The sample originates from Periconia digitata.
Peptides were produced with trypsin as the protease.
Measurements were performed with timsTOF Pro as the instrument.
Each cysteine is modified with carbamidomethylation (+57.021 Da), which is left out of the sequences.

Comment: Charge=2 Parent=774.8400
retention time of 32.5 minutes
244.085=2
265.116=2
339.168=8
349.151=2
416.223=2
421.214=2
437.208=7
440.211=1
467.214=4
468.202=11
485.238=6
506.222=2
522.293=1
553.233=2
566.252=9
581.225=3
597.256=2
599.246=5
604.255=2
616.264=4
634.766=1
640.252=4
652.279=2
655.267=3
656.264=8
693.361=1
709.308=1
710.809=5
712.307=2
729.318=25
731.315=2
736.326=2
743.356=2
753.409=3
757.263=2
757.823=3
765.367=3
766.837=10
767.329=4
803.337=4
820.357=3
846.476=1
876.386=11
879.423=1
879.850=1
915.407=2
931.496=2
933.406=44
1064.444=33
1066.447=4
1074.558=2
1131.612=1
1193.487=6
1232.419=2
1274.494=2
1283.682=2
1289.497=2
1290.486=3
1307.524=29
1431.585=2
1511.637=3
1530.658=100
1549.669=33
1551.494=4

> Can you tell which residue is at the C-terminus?
R = arginine.

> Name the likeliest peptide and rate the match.
QLNEMGFYEFDR, probability 0.99

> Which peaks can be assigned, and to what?
y3	437.208
y4	566.252
y5	729.318
y6	876.386
y7	933.406
y7++	467.214
y8	1064.444
y9	1193.487
y9++	597.256
y10	1307.524
y11++	710.809
b4	485.238
b5	616.264
b7	820.357
y7-H2O	915.407
y10-H2O	1289.497
y10-NH3	1290.486
b3-NH3	339.168
b4-NH3	468.202
b5-NH3	599.246
b6-NH3	656.264
b7-NH3	803.337